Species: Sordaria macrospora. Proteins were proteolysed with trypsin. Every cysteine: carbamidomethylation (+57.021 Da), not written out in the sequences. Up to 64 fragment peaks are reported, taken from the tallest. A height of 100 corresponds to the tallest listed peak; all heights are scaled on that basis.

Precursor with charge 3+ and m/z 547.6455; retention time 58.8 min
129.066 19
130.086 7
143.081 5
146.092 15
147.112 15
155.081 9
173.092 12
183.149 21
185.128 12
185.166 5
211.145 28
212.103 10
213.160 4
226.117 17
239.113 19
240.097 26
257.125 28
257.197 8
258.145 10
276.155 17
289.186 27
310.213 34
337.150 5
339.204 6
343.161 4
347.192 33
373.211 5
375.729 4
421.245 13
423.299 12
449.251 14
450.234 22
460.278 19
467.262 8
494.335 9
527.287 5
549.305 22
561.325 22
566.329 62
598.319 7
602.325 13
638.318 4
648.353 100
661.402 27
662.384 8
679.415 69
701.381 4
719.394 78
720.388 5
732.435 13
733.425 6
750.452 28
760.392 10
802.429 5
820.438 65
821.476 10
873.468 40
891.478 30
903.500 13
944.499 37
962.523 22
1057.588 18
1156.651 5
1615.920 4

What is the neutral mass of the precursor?
Applying (m/z − 1.00728) × 3 yields 1639.915 Da.

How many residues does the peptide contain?
16 amino acid residues.

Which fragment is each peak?
| m/z | ion |
|---|---|
| 147.112 | y1 |
| 276.155 | y2 |
| 347.192 | y3 |
| 460.278 | y4 |
| 561.325 | y5 |
| 648.353 | y6 |
| 719.394 | y7 |
| 820.438 | y8 |
| 891.478 | y9 |
| 962.523 | y10 |
| 257.125 | b2 |
| 467.262 | b4 |
| 566.329 | b5 |
| 679.415 | b6 |
| 750.452 | b7 |
| 130.086 | y1-NH3 |
| 258.145 | y2-H2O |
| 701.381 | y7-H2O |
| 802.429 | y8-H2O |
| 873.468 | y9-H2O |
| 944.499 | y10-H2O |
| 1057.588 | y11-H2O |
| 1156.651 | y12-H2O |
| 239.113 | b2-H2O |
| 240.097 | b2-NH3 |
| 337.150 | b3-NH3 |
| 449.251 | b4-H2O |
| 450.234 | b4-NH3 |
| 549.305 | b5-NH3 |
| 661.402 | b6-H2O |
| 662.384 | b6-NH3 |
| 732.435 | b7-H2O |
| 733.425 | b7-NH3 |
| 143.081 | int AA |
| 155.081 | int AT-H2O |
| 173.092 | int AT |
| 183.149 | int PL-CO |
| 185.128 | int LA |
| 185.166 | int LV-CO |
| 211.145 | int PL |
| 213.160 | int LV |
| 226.117 | int QP |
| 310.213 | int PLV |
| 339.204 | int QPL |
| 373.211 | int ASTI |
| 423.299 | int PLVL |
| 494.335 | int PLVLA |

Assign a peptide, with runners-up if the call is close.
QQPLVLAATASTIAEK, confident

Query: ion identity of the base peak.
The ion y6 gives the peak at m/z 648.353; it corresponds to the last 6 residues (STIAEK), charge 1+.